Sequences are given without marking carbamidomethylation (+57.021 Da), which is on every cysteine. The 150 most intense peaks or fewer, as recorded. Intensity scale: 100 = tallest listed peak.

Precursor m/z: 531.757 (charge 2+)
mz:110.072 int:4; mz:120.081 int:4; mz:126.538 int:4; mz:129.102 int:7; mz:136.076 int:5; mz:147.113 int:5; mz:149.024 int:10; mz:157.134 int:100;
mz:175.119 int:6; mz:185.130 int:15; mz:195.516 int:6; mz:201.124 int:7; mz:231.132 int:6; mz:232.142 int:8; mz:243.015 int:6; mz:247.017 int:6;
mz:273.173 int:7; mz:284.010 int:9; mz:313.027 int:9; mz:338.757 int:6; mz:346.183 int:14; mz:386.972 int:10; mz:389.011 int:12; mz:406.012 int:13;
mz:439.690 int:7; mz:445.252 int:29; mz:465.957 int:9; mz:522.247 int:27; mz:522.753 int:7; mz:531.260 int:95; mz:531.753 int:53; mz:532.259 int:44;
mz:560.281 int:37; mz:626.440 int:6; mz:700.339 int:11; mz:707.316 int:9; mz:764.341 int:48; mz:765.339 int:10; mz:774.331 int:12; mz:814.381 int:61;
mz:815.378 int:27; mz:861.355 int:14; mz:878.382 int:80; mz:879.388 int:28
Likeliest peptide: AINGM[Oxidation]DVNGR, confident, 99%
Bonds covered: 8 of 9
Source protein: Trafficking protein particle complex subunit 4 (TRAPPC4, Q9Y296)
Order not fixed by the main ion series: A1-I2
Marked peaks: a2 at 157.134, y8 at 878.382, y8-CH4SO at 814.381, precursor 2+ at 531.753, y7 at 764.341, precursor 2+ isotope at 532.259, y5 at 560.281, y4 at 445.252, y8 isotope at 879.388, y8-CH4SO isotope at 815.378, b2 at 185.130, y8-NH3 at 861.355, y3 at 346.183, y7-CH4SO at 700.339, y7 isotope at 765.339, y6 at 707.316, y2 at 232.142, y8 2+ at 439.690, y1 at 175.119

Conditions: Sample: Homo sapiens. MS2 fragmentation method: HCD.